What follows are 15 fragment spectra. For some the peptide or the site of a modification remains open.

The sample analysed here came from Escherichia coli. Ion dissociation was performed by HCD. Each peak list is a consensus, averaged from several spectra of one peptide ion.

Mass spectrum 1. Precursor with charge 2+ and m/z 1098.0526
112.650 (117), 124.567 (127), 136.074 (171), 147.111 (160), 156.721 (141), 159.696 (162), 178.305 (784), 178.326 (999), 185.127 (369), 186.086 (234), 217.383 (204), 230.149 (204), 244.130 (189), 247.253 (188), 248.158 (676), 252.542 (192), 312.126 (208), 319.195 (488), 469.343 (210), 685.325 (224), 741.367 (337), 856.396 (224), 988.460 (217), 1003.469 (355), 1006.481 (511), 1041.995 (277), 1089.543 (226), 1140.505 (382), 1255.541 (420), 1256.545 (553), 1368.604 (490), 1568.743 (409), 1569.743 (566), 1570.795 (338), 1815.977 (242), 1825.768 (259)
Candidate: LAGQSGISLIDHFDTSAYATK (near certain)
Chemical formula: C97H151N25O33; Matched intensity: 53%; Bonds covered: 11 of 20; Taxon: Escherichia coli
Assignments: 147.111 y1, 248.158 y2, 319.195 y3, 741.367 y7, 856.396 y8, 1003.469 y9, 1140.505 y10, 1255.541 y11, 1368.604 y12, 1568.743 y14, 185.127 b2, 230.149 y2-H2O, 1089.543 p-NH3++, 186.086 GQ internal, 136.074 immonium Y, 1256.545 y11 13C, 1569.743 y14 13C

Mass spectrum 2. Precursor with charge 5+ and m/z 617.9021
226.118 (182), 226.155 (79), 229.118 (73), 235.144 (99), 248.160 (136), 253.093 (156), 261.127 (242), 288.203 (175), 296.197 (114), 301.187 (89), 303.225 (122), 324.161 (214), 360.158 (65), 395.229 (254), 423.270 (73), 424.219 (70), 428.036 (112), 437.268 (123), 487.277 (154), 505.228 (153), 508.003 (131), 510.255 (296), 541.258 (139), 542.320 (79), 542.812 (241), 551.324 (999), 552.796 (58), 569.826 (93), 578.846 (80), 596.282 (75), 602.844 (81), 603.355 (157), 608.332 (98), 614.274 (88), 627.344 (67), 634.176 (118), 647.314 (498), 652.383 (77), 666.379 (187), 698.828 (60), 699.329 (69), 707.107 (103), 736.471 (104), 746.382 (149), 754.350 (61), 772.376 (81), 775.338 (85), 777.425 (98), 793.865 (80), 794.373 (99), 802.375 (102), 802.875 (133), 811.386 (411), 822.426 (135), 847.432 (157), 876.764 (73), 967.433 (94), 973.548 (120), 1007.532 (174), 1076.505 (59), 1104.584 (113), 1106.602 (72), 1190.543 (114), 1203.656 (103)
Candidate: KPVVLQAHLDM[Oxidation]VPQKNNDT[Phospho]VHDFTKD (very likely)
Chemical formula: C131H210N37O45PS; Matched intensity: 22%; Bonds covered: 5 of 25; Taxon: Escherichia coli
Assignments: 510.255 y4, 226.155 b2, 736.471 b7, 437.268 b8++, 551.324 b10++, 542.320 b10-H2O++, 542.812 b10-NH3++, 296.197 PVV internal

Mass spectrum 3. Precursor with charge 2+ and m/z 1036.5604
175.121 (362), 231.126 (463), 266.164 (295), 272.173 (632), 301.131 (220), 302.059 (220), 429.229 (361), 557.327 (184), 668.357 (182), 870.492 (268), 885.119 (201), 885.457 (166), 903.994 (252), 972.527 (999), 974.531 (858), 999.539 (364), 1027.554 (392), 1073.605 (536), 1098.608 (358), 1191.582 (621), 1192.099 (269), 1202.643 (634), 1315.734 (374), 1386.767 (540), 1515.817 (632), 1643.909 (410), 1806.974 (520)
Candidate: KHYKEALEVGSLTAIQER (near certain)
Chemical formula: C91H150N26O29; Matched intensity: 77%; Bonds covered: 10 of 17
Assignments: 175.121 y1, 974.531 y9, 1073.605 y10, 1202.643 y11, 1315.734 y12, 1386.767 y13, 1515.817 y14, 1643.909 y15, 1806.974 y16, 903.994 y16++, 972.527 y17++, 266.164 b2, 429.229 b3, 557.327 b4, 870.492 b7, 999.539 b8, 1098.608 b9, 668.357 b5-H2O, 1027.554 p-H2O++, 301.131 HY internal

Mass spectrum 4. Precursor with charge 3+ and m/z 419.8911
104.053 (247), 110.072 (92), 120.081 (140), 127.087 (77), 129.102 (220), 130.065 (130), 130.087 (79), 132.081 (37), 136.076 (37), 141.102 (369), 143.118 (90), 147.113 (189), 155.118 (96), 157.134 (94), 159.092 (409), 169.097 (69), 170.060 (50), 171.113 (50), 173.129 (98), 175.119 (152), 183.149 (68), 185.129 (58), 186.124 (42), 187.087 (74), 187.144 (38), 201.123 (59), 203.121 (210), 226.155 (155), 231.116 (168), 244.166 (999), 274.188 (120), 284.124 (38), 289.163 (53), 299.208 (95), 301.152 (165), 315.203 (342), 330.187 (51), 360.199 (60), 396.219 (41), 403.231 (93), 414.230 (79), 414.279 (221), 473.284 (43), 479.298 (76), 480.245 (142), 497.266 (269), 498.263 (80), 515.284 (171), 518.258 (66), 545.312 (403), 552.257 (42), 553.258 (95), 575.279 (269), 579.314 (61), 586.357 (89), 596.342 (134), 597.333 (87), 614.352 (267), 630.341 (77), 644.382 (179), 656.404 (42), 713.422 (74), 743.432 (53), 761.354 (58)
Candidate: KGLPTWGDEVR (near certain)
Chemical formula: C56H88N16O17; Matched intensity: 21%; Bonds covered: 8 of 10; Taxon: Escherichia coli
Assignments: 175.119 y1, 274.188 y2, 403.231 y3, 518.258 y4, 575.279 y5, 761.354 y6, 186.124 b2, 299.208 b3, 169.097 b2-NH3, 141.102 b3-H2O++, 479.298 b5-H2O, 159.092 immonium W

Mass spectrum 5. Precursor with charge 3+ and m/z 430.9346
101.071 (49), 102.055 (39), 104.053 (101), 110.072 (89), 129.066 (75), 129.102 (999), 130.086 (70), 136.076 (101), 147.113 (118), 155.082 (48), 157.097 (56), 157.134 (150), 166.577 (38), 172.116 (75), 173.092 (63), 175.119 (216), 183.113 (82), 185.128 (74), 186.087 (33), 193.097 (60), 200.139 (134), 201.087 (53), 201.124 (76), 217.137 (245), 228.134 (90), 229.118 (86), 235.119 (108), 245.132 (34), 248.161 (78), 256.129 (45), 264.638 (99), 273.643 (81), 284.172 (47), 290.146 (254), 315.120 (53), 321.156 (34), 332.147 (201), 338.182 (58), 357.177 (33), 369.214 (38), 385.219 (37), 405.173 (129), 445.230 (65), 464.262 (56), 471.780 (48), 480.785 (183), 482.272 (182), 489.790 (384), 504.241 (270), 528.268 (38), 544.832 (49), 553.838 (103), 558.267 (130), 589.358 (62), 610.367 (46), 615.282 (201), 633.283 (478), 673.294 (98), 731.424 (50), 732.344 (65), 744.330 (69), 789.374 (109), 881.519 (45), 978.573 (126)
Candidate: LAKPGTIKPHTK (near certain)
Chemical formula: C59H103N17O15; Matched intensity: 40%; Bonds covered: 9 of 11
Assignments: 147.113 y1, 248.161 y2, 385.219 y3, 482.272 y4, 610.367 y5, 881.519 y8, 978.573 y9, 489.790 y9++, 553.838 y10++, 589.358 y11++, 185.128 b2, 129.102 y1-H2O, 130.086 y1-NH3, 464.262 y4-H2O, 480.785 y9-H2O++, 544.832 y10-H2O++, 157.134 a2, 256.129 PGT internal, 369.214 PGTI internal, 110.072 immonium H

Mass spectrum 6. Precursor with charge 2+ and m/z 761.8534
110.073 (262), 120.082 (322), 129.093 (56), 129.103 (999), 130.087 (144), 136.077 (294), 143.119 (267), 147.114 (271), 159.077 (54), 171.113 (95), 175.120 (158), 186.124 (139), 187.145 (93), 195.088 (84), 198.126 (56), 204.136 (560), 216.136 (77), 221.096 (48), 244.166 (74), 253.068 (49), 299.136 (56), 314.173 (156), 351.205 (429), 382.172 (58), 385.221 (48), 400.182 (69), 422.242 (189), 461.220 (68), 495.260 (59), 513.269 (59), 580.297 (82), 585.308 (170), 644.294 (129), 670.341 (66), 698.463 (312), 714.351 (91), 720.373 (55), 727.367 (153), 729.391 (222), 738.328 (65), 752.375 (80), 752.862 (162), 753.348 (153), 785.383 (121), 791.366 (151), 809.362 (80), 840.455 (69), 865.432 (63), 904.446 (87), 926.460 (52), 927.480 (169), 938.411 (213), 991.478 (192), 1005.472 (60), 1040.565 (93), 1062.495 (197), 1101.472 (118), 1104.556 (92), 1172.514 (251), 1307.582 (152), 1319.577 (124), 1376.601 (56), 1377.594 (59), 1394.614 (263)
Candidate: KSGGMGGYAEYAFGK (near certain)
Chemical formula: C68H99N17O21S; Matched intensity: 60%; Bonds covered: 11 of 14; Taxon: Escherichia coli
Assignments: 147.114 y1, 204.136 y2, 351.205 y3, 422.242 y4, 585.308 y5, 714.351 y6, 785.383 y7, 1005.472 y9, 1062.495 y10, 1307.582 y13, 1394.614 y14, 216.136 b2, 461.220 b5, 738.328 b8, 809.362 b9, 938.411 b10, 1101.472 b11, 1172.514 b12, 1319.577 b13, 1376.601 b14, 129.103 y1-H2O, 130.087 y1-NH3, 186.124 y2-H2O, 1377.594 y14-NH3, 198.126 b2-H2O, 753.348 p-NH3++, 221.096 GY internal, 382.172 YAF internal, 120.082 immonium F, 136.077 immonium Y

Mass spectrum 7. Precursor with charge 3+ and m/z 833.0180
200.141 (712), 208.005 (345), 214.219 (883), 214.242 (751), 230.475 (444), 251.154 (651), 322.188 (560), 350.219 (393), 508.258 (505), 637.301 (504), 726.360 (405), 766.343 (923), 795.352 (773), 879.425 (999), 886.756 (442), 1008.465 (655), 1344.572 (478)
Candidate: LHVC[Carbamidomethyl]GN[Deamidated]NPTC[Carbamidomethyl]DGYEIEEGEFR (toss-up) / LHVC[Carbamidomethyl]GNN[Deamidated]PTC[Carbamidomethyl]DGYEIEEGEFR (toss-up)
Taxon: Escherichia coli
Assignments under the best match: 322.188 y2, 508.258 y4, 637.301 y5, 766.343 y6, 879.425 y7, 1008.465 y8, 251.154 b2, 350.219 b3

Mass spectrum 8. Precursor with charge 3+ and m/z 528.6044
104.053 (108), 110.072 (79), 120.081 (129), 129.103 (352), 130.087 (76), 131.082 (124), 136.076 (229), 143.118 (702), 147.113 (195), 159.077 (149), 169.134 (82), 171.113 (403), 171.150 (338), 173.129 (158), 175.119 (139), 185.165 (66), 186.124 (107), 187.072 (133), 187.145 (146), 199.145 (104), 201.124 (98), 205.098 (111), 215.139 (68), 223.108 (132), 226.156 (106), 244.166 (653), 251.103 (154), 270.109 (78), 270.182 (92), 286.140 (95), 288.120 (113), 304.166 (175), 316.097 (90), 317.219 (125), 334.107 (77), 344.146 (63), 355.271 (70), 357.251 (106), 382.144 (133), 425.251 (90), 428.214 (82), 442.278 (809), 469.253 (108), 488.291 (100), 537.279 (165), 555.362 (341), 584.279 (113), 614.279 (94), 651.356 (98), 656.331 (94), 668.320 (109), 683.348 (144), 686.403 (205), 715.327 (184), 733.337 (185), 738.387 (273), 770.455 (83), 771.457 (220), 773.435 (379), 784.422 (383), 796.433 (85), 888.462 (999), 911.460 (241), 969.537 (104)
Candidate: KGEETSTLSYMLPK (near certain)
Chemical formula: C69H114N16O24S; Matched intensity: 24%; Bonds covered: 8 of 13
Assignments: 147.113 y1, 244.166 y2, 357.251 y3, 488.291 y4, 651.356 y5, 738.387 y6, 186.124 b2, 733.337 b7, 614.279 b11++, 129.103 y1-H2O, 130.087 y1-NH3, 226.156 y2-H2O, 715.327 b7-H2O, 104.053 immonium M, 136.076 immonium Y

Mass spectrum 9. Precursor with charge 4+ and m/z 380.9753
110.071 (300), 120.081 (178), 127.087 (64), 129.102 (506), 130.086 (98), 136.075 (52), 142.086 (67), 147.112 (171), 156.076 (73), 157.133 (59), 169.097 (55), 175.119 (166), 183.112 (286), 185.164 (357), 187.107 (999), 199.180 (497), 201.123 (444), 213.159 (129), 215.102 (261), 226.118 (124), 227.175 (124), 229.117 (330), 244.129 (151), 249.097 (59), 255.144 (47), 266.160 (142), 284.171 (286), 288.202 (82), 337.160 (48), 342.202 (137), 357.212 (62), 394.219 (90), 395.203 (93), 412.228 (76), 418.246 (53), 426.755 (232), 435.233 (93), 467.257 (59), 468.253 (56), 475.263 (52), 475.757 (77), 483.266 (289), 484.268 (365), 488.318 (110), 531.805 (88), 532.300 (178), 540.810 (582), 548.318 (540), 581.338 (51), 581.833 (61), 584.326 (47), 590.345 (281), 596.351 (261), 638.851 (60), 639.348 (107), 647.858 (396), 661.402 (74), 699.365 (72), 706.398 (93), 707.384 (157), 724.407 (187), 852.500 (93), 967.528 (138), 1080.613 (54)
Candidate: LLDVLDKQLAQHK (near certain)
Chemical formula: C68H117N19O20; Matched intensity: 79%; Bonds covered: 11 of 12; Taxon: Escherichia coli
Assignments: 147.112 y1, 284.171 y2, 412.228 y3, 483.266 y4, 596.351 y5, 724.407 y6, 852.500 y7, 426.755 y7++, 967.528 y8, 484.268 y8++, 1080.613 y9, 540.810 y9++, 590.345 y10++, 647.858 y11++, 227.175 b2, 342.202 b3, 129.102 y1-H2O, 130.086 y1-NH3, 266.160 y2-H2O, 394.219 y3-H2O, 395.203 y3-NH3, 707.384 y6-NH3, 418.246 y7-NH3++, 475.263 y8-H2O++, 475.757 y8-NH3++, 531.805 y9-H2O++, 532.300 y9-NH3++, 581.338 y10-H2O++, 581.833 y10-NH3++, 638.851 y11-H2O++, 639.348 y11-NH3++, 199.180 a2, 185.164 VL-CO internal, 187.107 DV-CO internal, 201.123 LD-CO internal, 213.159 VL internal, 215.102 DV internal, 229.117 LD internal, 244.129 DK internal, 337.160 AQH internal, 357.212 LDK internal, 110.071 immonium H

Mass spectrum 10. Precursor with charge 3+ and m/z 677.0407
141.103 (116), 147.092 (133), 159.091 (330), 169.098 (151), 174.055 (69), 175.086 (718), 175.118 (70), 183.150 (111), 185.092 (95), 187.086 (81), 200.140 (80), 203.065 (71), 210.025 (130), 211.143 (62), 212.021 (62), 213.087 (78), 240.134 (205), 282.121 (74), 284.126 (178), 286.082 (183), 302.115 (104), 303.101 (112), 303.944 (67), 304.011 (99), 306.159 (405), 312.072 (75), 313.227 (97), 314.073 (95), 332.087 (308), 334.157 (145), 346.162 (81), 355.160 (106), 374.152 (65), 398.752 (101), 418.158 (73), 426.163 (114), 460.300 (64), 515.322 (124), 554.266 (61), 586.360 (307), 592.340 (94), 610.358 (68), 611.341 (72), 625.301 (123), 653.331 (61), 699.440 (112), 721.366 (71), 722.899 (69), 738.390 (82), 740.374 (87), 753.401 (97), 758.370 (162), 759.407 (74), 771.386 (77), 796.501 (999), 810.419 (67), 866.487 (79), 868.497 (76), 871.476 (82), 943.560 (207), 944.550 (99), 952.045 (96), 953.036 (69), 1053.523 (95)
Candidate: LAGVSGSADLSQFPIALVQR (very likely)
Chemical formula: C90H149N25O28; Matched intensity: 26%; Bonds covered: 7 of 19; Taxon: Escherichia coli
Assignments: 175.118 y1, 515.322 y4, 586.360 y5, 699.440 y6, 796.501 y7, 398.752 y7++, 943.560 y8, 758.370 b9, 740.374 b9-H2O, 944.550 y8 13C

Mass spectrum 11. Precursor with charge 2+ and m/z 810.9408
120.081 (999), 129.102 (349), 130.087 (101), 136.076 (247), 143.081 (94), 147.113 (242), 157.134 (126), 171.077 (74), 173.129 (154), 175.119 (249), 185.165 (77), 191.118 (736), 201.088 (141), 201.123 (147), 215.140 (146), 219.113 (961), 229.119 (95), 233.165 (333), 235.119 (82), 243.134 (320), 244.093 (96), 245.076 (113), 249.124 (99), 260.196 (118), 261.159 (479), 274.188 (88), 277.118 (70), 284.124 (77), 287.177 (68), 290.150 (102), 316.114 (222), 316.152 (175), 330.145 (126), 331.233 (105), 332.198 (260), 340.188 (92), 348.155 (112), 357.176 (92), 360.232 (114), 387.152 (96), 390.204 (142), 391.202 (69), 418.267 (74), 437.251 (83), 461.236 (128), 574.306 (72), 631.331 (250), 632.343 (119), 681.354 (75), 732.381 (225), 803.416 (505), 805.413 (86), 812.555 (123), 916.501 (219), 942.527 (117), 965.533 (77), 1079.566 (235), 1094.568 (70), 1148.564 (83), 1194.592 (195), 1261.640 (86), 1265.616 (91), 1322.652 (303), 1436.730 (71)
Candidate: LFVIDADHEHIAIK (very likely)
Chemical formula: C75H117N19O21; Matched intensity: 28%; Bonds covered: 6 of 13; Taxon: Escherichia coli
Assignments: 147.113 y1, 260.196 y2, 331.233 y3, 1148.564 y10, 1261.640 y11, 631.331 y11++, 261.159 b2, 360.232 b3, 681.354 b12++, 129.102 y1-H2O, 130.087 y1-NH3, 233.165 a2, 120.081 immonium F

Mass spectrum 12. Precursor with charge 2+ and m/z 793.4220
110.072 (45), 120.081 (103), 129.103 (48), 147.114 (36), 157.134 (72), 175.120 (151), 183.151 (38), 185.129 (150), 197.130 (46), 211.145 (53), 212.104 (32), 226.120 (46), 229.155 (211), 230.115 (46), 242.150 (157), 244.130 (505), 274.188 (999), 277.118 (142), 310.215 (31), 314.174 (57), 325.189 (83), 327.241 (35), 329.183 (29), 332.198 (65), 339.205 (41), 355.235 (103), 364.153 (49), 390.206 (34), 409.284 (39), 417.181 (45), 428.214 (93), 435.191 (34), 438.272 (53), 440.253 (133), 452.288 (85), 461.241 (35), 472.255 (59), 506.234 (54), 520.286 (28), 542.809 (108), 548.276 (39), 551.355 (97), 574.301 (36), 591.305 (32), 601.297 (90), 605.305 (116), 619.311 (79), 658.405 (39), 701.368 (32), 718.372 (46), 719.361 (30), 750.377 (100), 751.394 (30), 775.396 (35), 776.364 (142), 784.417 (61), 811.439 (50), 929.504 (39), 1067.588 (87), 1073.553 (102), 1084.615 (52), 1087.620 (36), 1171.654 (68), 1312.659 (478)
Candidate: LAMGEPISEIRDVR (very likely)
Chemical formula: C67H116N20O22S; Matched intensity: 37%; Bonds covered: 5 of 13; Taxon: Escherichia coli
Assignments: 175.120 y1, 274.188 y2, 658.405 y5, 1084.615 y9, 542.809 y9++, 701.368 y12++, 185.129 b2, 1312.659 b12, 1067.588 y9-NH3, 157.134 a2, 784.417 p-H2O++

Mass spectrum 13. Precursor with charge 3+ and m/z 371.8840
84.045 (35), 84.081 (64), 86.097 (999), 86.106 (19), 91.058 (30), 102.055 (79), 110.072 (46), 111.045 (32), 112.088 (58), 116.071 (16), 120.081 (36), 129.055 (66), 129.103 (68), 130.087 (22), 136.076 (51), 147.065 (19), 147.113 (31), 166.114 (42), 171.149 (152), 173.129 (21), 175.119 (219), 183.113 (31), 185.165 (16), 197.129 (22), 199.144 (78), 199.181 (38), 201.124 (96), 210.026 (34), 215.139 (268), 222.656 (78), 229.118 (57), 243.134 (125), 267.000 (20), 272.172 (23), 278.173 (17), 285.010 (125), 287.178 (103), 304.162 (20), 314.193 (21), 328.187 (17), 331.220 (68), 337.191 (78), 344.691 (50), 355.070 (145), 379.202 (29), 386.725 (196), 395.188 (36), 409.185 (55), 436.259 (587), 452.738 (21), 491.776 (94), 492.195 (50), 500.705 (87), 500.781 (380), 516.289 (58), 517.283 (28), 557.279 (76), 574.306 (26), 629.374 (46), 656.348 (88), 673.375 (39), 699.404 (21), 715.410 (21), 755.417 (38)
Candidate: LEVVVNERR (near certain)
Chemical formula: C47H84N16O15; Matched intensity: 70%; Bonds covered: 7 of 8; Taxon: Escherichia coli
Assignments: 175.119 y1, 331.220 y2, 166.114 y2++, 574.306 y4, 673.375 y5, 337.191 y5++, 386.725 y6++, 436.259 y7++, 500.781 y8++, 243.134 b2, 314.193 y2-NH3, 557.279 y4-NH3, 656.348 y5-NH3, 328.187 y5-H2O++, 755.417 y6-NH3, 491.776 y8-H2O++, 215.139 a2, 171.149 VV-CO internal, 199.144 VV internal, 201.124 EV-CO internal, 229.118 EV internal, 84.045 immonium E-H2O, 86.097 immonium L/I, 102.055 immonium E, 112.088 immonium R-NH3

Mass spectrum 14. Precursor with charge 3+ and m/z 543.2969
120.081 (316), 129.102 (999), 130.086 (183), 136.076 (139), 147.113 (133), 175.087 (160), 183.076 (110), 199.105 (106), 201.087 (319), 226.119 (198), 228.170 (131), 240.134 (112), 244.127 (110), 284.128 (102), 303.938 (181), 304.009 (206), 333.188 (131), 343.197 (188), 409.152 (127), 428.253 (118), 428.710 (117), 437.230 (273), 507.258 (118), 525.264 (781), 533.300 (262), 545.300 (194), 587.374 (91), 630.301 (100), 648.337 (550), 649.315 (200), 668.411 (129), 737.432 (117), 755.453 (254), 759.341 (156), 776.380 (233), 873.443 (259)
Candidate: KQQLGLSPQDSLGTR (very likely)
Chemical formula: C68H118N22O24; Matched intensity: 40%; Bonds covered: 6 of 14; Taxon: Escherichia coli
Assignments: 333.188 y3, 533.300 y5, 648.337 y6, 776.380 y7, 873.443 y8, 437.230 y8++, 668.411 b6, 755.453 b7, 428.253 y4-H2O, 630.301 y6-H2O, 759.341 y7-NH3, 428.710 y8-NH3++, 240.134 b2-NH3, 120.081 b2-H2O++, 737.432 b7-H2O

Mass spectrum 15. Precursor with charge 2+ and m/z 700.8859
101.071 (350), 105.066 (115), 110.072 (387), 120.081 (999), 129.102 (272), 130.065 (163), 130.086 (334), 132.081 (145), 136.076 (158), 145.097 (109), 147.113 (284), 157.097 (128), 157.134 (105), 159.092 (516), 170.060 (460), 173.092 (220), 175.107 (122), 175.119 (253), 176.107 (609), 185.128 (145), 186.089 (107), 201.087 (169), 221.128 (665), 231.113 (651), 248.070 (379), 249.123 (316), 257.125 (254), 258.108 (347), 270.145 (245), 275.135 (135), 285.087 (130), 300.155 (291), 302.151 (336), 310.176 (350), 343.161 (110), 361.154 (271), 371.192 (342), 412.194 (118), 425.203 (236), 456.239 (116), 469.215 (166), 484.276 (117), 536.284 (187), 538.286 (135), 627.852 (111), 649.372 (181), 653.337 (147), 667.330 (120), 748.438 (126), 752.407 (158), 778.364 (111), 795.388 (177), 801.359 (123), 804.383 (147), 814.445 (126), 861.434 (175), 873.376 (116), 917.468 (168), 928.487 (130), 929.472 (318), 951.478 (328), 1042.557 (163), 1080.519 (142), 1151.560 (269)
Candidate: LGVEHLVALGHQQ (very likely)
Chemical formula: C62H101N19O18; Matched intensity: 17%; Bonds covered: 7 of 12; Taxon: Escherichia coli
Assignments: 275.135 y2, 412.194 y3, 469.215 y4, 653.337 y6, 752.407 y7, 536.284 b5, 649.372 b6, 748.438 b7, 627.852 b12++, 257.125 y2-H2O, 258.108 y2-NH3, 101.071 immonium Q, 110.072 immonium H